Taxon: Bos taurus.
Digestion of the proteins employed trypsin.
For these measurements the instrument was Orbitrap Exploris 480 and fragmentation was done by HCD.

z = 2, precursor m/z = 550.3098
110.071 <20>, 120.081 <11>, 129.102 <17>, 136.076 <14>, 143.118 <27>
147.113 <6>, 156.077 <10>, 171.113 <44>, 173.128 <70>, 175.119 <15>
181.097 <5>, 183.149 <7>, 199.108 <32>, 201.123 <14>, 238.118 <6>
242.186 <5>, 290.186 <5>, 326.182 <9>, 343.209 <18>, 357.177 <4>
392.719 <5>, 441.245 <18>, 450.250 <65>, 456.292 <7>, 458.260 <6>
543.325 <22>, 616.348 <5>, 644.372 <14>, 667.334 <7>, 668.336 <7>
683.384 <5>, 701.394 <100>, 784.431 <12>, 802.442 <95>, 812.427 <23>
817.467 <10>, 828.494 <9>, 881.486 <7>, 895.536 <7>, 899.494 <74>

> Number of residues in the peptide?
Residue count: 11.

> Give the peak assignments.
internal-PT-CO 171.113, a2+ 173.128, y1+ 175.119, internal-PT-H2O 181.097, internal-PT 199.108, b2+ 201.123, y3-NH3+ 326.182, y3+ 343.209, internal-PTGT 357.177, y8-H2O++ 392.719, y9-H2O++ 441.245, y9++ 450.250, y4+ 456.292, y5+ 543.325, y6+ 644.372, y7-H2O+ 683.384, y7+ 701.394, y8-H2O+ 784.431, y8+ 802.442, y9-H2O+ 881.486, y9+ 899.494

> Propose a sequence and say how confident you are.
{"SLPTGTSLPAR": "99%"}